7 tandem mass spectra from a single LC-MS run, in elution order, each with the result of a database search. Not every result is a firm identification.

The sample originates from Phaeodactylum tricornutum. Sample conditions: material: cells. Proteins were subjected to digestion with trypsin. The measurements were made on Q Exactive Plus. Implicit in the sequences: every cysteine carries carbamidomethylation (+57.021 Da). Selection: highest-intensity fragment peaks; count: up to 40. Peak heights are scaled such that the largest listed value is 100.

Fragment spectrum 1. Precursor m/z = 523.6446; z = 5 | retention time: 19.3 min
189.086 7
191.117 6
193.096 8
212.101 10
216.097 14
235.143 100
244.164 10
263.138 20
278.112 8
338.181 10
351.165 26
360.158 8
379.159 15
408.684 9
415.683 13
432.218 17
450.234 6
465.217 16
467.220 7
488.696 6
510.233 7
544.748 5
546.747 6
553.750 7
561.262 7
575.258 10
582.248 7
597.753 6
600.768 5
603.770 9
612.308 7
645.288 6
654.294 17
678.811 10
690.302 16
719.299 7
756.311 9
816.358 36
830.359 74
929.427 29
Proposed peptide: SKPNAHDRDVNSVAFCPHDEYR (probable)
Monoisotopic mass: 2613.1779 Da
Protein match: Chromatin assembly factor subunit c (NURF-55, B7FR44)
Protein positions: 306-327
Order not fixed by the main ion series: S1-V13, A14-F15, Y21-R22
Identified fragments: 338.181 = y(2); 360.158 = y(5) 2+; 408.684 = y(6) 2+; 467.220 = y(3); 488.696 = y(7) 2+; 582.248 = y(4); 597.753 = y(9) 2+; 654.294 = prec 4+; 719.299 = y(5); 816.358 = y(6)

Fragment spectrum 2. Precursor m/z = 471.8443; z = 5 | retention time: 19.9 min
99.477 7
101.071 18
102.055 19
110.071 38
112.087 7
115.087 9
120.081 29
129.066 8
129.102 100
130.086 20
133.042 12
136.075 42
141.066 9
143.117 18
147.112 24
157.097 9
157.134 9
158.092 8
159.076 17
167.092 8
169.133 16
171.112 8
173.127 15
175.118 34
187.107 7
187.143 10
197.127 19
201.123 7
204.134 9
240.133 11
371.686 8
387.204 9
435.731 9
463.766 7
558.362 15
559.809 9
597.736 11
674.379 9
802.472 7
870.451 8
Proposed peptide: VCHLNTCPVGVTSQKEELRK (possible)
Identified fragments: 101.071 = Imm-Q; 102.055 = Imm-E; 110.071 = Imm-H; 112.087 = Imm-R-NH3; 129.102 = y(1)-H2O; 130.086 = y(1)-NH3; 133.042 = Imm-C(cam); 147.112 = y(1); 559.809 = y(9) 2+; 674.379 = y(5); 802.472 = y(6)

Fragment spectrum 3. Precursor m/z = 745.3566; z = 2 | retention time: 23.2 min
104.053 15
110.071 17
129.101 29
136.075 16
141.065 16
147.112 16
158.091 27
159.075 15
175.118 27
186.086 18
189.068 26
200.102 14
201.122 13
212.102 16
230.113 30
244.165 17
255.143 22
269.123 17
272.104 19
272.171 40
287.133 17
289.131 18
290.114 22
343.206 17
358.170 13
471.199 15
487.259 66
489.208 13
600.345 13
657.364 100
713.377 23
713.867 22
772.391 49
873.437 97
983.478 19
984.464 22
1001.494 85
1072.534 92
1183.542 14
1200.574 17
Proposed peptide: MGTQAQTDGIGSAPR (confident)
Monoisotopic mass: 1488.6991 Da
Protein match: Coatomer subunit alpha (PHATRDRAFT_21929, B7G4Z7)
Protein positions: 373-387
Order not fixed by the main ion series: M1-G2, G11-S12
Identified fragments: 104.053 = Imm-M; 141.065 = int GT-H2O; 158.091 = y(1)-NH3; 159.075 = int GT; 175.118 = y(1); 189.068 = b(2); 200.102 = int QA; 212.102 = int TQ-H2O; 230.113 = int TQ; 255.143 = y(2)-NH3; 269.123 = int GTQ-H2O; 272.104 = b(3)-H2O; 272.171 = y(2); 287.133 = int GTQ; 290.114 = b(3); 343.206 = y(3); 358.170 = int GTQA; 471.199 = b(5)-H2O; 487.259 = y(5); 489.208 = b(5); 600.345 = y(6); 657.364 = y(7); 772.391 = y(8); 873.437 = y(9); 983.478 = y(10)-H2O; 984.464 = y(10)-NH3; 1001.494 = y(10); 1072.534 = y(11)

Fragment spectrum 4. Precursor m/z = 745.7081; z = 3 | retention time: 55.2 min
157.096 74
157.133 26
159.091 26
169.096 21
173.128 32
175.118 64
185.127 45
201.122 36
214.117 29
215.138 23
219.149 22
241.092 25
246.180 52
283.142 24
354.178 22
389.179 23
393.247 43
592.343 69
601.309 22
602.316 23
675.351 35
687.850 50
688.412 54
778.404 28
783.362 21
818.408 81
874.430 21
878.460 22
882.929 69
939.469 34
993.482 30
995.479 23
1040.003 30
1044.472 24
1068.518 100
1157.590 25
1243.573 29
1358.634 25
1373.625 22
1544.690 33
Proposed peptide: VGGGSLEFNPLRDDADAQFVK (confident)
Monoisotopic mass: 2234.0968 Da
Protein match: Cytochrome P450 (PHATRDRAFT_51757, B7FW67)
Protein positions: 438-458
Order not fixed by the main ion series: G4-S5, F8-N9, P10-D14, A15-D16, A17-Q18, V20-K21
Identified fragments: 157.096 = b(2); 173.128 = int SL-CO; 201.122 = int SL; 214.117 = b(3); 246.180 = y(2); 393.247 = y(3); 592.343 = y(5); 687.850 = y(12) 2+; 778.404 = y(7); 818.408 = y(14) 2+; 882.929 = y(15) 2+; 939.469 = y(16) 2+; 1040.003 = y(19) 2+; 1068.518 = y(20) 2+

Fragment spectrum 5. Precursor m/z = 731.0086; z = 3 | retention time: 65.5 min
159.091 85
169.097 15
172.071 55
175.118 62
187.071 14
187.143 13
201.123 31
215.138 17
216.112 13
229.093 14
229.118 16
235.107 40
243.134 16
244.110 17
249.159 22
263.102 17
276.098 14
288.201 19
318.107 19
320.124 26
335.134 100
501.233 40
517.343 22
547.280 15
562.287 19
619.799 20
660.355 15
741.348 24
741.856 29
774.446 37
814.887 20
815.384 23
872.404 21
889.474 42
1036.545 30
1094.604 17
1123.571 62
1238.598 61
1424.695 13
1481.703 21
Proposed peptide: NGYIDFGWDSFDQETKLR (confident)
Monoisotopic mass: 2190.0018 Da
Protein match: Fucoxanthin-chlorophyll a-c binding protein B, chloroplastic (FCPB, Q08585)
Protein positions: 148-165
Order not fixed by the main ion series: N1-G2, Q13-E14, T15-K16
Identified fragments: 159.091 = Imm-W; 172.071 = b(2); 175.118 = y(1); 201.123 = int ID-CO; 229.118 = int ID; 235.107 = int SF; 263.102 = int DF; 288.201 = y(2); 318.107 = b(3)-NH3; 320.124 = int DFG; 335.134 = b(3); 517.343 = y(4); 562.287 = y(9) 2+; 619.799 = y(10) 2+; 741.348 = y(12) 2+; 741.856 = y(12) 2+ iso1; 774.446 = y(6); 814.887 = y(13) 2+; 815.384 = y(13) 2+ iso1; 872.404 = y(14) 2+; 889.474 = y(7); 1036.545 = y(8); 1123.571 = y(9); 1238.598 = y(10); 1424.695 = y(11); 1481.703 = y(12)

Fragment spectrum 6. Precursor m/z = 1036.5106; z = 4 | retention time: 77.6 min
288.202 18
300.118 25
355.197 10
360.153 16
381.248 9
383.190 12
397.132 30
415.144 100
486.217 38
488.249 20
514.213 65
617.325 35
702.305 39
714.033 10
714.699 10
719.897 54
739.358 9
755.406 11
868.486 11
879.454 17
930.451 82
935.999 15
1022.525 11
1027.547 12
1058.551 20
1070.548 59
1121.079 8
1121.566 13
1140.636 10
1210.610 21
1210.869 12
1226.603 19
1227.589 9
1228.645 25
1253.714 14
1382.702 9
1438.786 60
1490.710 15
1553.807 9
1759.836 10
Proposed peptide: DPSDVPFDKPGLLNEDYTPGDIGFDPLGLKPTDAEELR (probable)
Monoisotopic mass: 4142.0008 Da
Protein match: Protein fucoxanthin chlorophyll a/c protein (Lhcx3, B7FVF9)
Protein positions: 137-174
Order not fixed by the main ion series: D1-S3, P6-Y17, P19-D21, G23-F24, P26-L27, G28-L29, P31-D33, A34-E36, L37-R38
Identified fragments: 288.202 = y(2); 300.118 = b(3); 360.153 = int PFD; 381.248 = int PGLL; 383.190 = int PGDI; 397.132 = b(4)-H2O; 415.144 = b(4); 486.217 = a(5); 488.249 = int PFDK; 514.213 = b(5); 617.325 = y(5); 714.033 = y(20) 3+; 719.897 = y(13) 2+; 879.454 = y(16) 2+; 930.451 = y(8); 935.999 = y(17) 2+; 1058.551 = y(9); 1070.548 = y(20) 2+; 1121.079 = y(21) 2+; 1210.610 = y(33) 3+; 1228.645 = y(11); 1438.786 = y(13); 1553.807 = y(14)

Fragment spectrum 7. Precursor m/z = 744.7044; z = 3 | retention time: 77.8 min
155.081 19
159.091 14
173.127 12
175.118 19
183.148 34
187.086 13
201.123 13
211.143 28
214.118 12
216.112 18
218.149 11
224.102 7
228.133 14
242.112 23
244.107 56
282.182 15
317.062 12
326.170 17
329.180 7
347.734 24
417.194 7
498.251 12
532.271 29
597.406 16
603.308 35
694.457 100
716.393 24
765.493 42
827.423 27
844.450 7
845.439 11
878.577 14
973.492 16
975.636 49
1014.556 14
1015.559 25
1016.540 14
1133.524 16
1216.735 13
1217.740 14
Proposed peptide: GWVSSEIINLCEQLAGQEAK (probable)
Monoisotopic mass: 2231.0892 Da
Protein match: NmrA-like domain-containing protein (ycf39, A0A6B9XSA1)
Protein positions: 207-226
Order not fixed by the main ion series: G1-W2, V3-L10, G16-E18, A19-K20
Identified fragments: 159.091 = Imm-W; 201.123 = y(2)-NH3; 216.112 = a(2); 218.149 = y(2); 244.107 = b(2); 329.180 = y(3)-H2O; 417.194 = int SSEI; 532.271 = y(5); 603.308 = y(6); 716.393 = y(7); 827.423 = y(8)-NH3; 844.450 = y(8); 973.492 = y(9); 1133.524 = y(10)